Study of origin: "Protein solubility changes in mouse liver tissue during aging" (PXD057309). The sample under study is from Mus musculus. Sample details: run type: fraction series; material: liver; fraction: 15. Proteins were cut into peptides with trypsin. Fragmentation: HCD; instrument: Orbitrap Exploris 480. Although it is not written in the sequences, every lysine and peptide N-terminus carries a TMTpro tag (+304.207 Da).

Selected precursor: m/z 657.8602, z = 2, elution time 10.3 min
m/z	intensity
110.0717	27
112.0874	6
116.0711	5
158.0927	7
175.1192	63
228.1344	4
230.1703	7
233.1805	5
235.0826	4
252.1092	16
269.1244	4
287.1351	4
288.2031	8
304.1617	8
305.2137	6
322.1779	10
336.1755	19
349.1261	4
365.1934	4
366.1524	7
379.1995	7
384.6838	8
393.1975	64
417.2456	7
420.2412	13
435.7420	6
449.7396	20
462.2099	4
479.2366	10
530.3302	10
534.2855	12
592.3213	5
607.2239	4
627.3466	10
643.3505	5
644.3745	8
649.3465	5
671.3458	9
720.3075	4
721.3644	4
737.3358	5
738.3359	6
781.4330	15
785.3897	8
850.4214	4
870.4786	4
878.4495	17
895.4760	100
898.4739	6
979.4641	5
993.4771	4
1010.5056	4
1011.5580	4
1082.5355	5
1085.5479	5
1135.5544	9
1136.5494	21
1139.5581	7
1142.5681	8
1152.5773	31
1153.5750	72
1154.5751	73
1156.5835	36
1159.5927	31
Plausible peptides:
1) DNHNLIER	confident, 99%
Modifications: only the fixed ones; Theoretical neutral mass: 1313.7013 Da; Error: +3.5 ppm; Share of listed intensity explained: 53%
Annotated peaks: 110.0717 immonium H, 112.0874 immonium R-NH3, 158.0927 y1-NH3, 175.1192 y1, 228.1344 int NL, 252.1092 int NH, 287.1351 y2-NH3, 304.1617 y2, 305.2137 intact tag, 365.1934 int HNL, 366.1524 int NHN, 384.6838 b4-NH3²⁺, 393.1975 b4²⁺, 417.2456 y3, 420.2412 b1, 449.7396 b5²⁺, 479.2366 int NHNL, 530.3302 y4, 534.2855 b2, 627.3466 y5-NH3, 643.3505 a3, 644.3745 y5, 649.3465 prec-NH3²⁺, 671.3458 b3, 781.4330 y6, 785.3897 b4, 870.4786 a5, 878.4495 y7-NH3, 895.4760 y7, 898.4739 b5, 1011.5580 b6